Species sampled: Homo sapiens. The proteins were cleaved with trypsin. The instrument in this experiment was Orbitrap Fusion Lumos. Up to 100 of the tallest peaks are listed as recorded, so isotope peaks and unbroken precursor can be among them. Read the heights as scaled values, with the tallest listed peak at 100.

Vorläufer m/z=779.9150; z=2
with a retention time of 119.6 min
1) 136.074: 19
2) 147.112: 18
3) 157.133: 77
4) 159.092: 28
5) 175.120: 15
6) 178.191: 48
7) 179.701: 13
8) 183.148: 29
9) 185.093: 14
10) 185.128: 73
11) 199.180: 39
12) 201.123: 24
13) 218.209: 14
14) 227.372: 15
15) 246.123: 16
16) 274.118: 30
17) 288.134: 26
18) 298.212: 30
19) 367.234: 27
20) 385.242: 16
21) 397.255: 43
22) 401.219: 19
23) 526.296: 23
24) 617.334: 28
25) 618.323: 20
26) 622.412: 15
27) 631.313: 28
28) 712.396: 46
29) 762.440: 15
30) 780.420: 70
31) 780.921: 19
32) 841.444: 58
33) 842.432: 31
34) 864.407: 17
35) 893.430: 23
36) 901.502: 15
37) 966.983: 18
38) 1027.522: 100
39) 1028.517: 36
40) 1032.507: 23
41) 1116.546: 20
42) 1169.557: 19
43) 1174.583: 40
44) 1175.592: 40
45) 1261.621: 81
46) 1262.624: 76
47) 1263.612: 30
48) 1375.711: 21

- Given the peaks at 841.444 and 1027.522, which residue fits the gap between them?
  The residue mass of tryptophan (W) is 186.079, which matches the gap of 186.078.

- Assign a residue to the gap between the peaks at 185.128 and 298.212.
  Gap: 113.084 | Match: leucine or isoleucine (L/I) | Residue mass: 113.084

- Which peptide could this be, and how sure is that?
  ALISFWESVEHLK
ID confidence: 0.99

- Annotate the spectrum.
  y1 147.112 | y3 397.255 | y4 526.296 | y6 712.396 | y7 841.444 | y8 1027.522 | y9 1174.583 | y10 1261.621 | y10++ 631.313 | b2 185.128 | b3 298.212 | b4 385.242 | b4-H2O 367.234 | a2 157.133 | IS internal 201.123 | immonium W 159.092 | y8 isotope 1028.517 | y9 isotope 1175.592 | y10 isotope 1262.624

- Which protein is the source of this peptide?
  Sorting nexin-25 (SNX25, Q9H3E2), residues 312 to 324.

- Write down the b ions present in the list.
  b2, b3 and b4.